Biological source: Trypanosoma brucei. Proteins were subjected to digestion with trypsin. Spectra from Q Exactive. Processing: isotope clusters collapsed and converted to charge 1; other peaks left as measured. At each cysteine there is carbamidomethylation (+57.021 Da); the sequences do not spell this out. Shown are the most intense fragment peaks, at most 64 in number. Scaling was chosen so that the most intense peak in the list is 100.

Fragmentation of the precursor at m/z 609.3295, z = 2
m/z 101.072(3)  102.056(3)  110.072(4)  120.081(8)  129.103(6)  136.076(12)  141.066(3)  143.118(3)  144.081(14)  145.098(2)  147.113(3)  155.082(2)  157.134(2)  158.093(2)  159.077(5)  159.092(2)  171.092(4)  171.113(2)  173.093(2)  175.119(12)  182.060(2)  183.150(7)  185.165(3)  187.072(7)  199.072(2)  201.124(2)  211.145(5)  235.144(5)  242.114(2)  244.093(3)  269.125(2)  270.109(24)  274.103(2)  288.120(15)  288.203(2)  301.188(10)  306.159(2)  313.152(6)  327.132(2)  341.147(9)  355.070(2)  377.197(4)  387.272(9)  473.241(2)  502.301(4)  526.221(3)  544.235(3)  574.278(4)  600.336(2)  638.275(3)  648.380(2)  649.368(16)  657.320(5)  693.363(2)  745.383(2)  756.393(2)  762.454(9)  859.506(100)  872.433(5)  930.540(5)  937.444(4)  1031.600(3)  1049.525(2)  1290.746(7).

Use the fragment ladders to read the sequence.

The neutral mass calculated from the precursor m/z 609.3295 and charge 2+ is 1216.644 Da.

Take water plus a proton (19.018) as the start and read the y series from the C-terminus:
y1 175.119: +156.101 = R
y2 288.203: +113.084 = L/I
y3 387.272: +99.069 = V
y4 502.301: +115.029 = D
y5 649.368: +147.067 = F
y6 762.454: +113.086 = L/I
y7 859.506: +97.052 = P
y8 930.540: +71.034 = A
y9 1031.600: +101.060 = T
Subtracting the last y ion from MH+: 186.05 = a gap that fits A + D, or E + G (order open)

b series | from N-terminus | start H+ (1.007):
b ion 187.072: +186.065 = a gap that fits W, or A + D, or E + G (order open)
b ion 288.120: +101.048 = T

Together the steps give <186.065>TAPLFDVLR, with each open stretch written as its mass. I and L are not distinguished.

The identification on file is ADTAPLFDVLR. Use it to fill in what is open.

- AD: calculated 186.064, observed 186.065
The peptide's calculated mass is 1216.645 Da.

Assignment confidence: 0.99
Identified fragments: 175.119 is y1, 288.203 is y2, 387.272 is y3, 502.301 is y4, 649.368 is y5, 762.454 is y6, 859.506 is y7, 930.540 is y8, 1031.600 is y9, 187.072 is b2, 288.120 is b3, 158.093 is y1-17, 270.109 is b3-18, 341.147 is b4-18, 159.077 is a2, 145.098 is internal TA-28, 155.082 is internal TA-18, 173.093 is internal TA, 183.150 is internal PL-28, 211.145 is internal PL, 473.241 is internal PLFD, 120.081 is F immonium